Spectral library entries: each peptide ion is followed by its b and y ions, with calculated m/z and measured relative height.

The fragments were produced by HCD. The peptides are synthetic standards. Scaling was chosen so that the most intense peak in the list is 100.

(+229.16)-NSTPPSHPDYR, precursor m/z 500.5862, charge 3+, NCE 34
175.119 8 y1
275.635 7 y4++
338.182 100 y2
344.164 14 y5++
344.213 4 b1
431.245 12 b2
436.206 5 y7++
453.209 4 y3
475.748 12 b7++
484.733 27 y8++
532.293 76 b3
550.262 74 y4
581.788 29 b9++
687.321 10 y5
774.353 13 y6
813.430 33 b6
871.406 26 y7
968.458 5 y8

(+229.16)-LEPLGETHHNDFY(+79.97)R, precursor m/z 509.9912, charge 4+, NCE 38
175.119 7 y1
343.254 26 b1
418.149 3 y2
466.177 13 y6++
472.297 100 b2
534.706 14 y7++
565.217 10 y3
569.350 21 b3
585.230 9 y8++
678.262 32 y10++
680.244 6 y4
682.434 3 b4
734.804 8 y11++
739.455 2 b5
794.287 13 y5
931.346 18 y6
1068.405 2 y7

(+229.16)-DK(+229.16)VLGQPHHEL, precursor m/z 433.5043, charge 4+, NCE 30
132.102 10 y1
261.145 1 y2
316.661 23 y5++
345.197 7 b1
351.731 36 b2++
398.203 28 y3
401.265 98 b3++
445.271 4 b8+++
457.807 58 b4++
486.318 100 b5++
490.958 20 b9+++
533.972 32 b10+++
535.262 11 y4
550.347 62 b6++
598.874 5 b7++
632.315 33 y5
667.403 33 b8++
817.395 2 y7

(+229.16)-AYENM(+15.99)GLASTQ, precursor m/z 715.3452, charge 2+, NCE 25
147.076 79 y1
248.124 74 y2
301.207 3 b1
335.156 26 y3
406.193 17 y4
464.271 4 b2
576.299 3 y6
593.313 8 b3
707.356 16 b4
854.392 15 b5
911.413 64 b6
1024.497 54 b7
1095.534 100 b8
1182.566 35 b9
1283.614 12 b10

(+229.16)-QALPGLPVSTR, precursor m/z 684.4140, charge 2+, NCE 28
175.119 24 y1
276.167 4 y2
358.229 50 b1
363.199 4 y3
365.216 2 y7++
429.266 72 b2
462.267 1 y4
542.350 78 b3
559.320 17 y5
639.403 2 b4
672.404 2 y6
696.424 23 b5
729.425 5 y7
809.508 45 b6
826.478 100 y8
939.562 21 y9
1005.629 6 b8
1010.599 39 y10
1092.661 2 b9

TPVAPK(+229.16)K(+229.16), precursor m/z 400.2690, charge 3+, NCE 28
199.108 8 b2
298.176 8 b3
369.213 5 b4
376.276 7 y1
415.797 100 y3++
451.315 84 y4++
500.850 59 y5++
549.376 10 y6++

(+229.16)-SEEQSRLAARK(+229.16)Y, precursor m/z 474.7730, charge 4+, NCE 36
182.081 12 y1
317.202 19 b1
383.742 9 y4++
398.582 5 y8+++
419.261 46 y5++
441.268 42 y9+++
446.245 93 b2
453.251 18 b10+++
473.743 26 b6++
475.803 84 y6++
484.282 35 y10+++
527.297 18 y11+++
530.285 12 b7++
539.339 39 y2
565.804 28 b8++
575.287 100 b3
601.322 25 b9++
661.399 4 y9++
679.373 12 b10++
703.346 12 b4
790.378 7 b5
1130.600 2 b8

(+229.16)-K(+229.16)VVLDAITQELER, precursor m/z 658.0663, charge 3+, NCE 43
175.119 36 y1
294.218 30 b1++
304.162 4 y2
343.752 39 b2++
393.286 34 b3++
417.246 13 y3
449.828 9 b4++
507.342 100 b5++
542.860 44 b6++
546.288 6 y4
587.428 9 b1
599.402 16 b7++
649.926 7 b8++
674.347 6 y5
686.497 4 b2
713.955 4 b9++
775.394 19 y6
778.477 2 b10++
785.565 4 b3
888.479 6 y7
898.649 2 b4
959.516 25 y8
1013.676 8 b5
1074.543 10 y9
1084.713 5 b6
1187.627 9 y10
1286.695 6 y11
1385.763 4 y12

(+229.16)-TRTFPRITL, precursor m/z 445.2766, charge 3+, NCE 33
132.102 48 y1
233.150 54 y2
244.163 65 b2++
251.671 4 y4++
294.687 20 b3++
300.197 15 y5++
331.218 9 b1
368.221 54 b4++
416.748 7 b5++
494.798 13 b6++
502.335 9 y4
599.388 100 y5
735.435 2 b4
746.456 17 y6
847.504 20 y7

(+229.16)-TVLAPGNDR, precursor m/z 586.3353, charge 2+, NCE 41
175.119 100 y1
290.146 8 y2
331.218 51 b1
430.286 60 b2
461.210 3 y4
543.370 86 b3
558.263 38 y5
614.407 67 b4
629.300 24 y6
711.460 1 b5
742.384 29 y7
768.482 5 b6
841.453 27 y8
882.525 2 b7
997.552 14 b8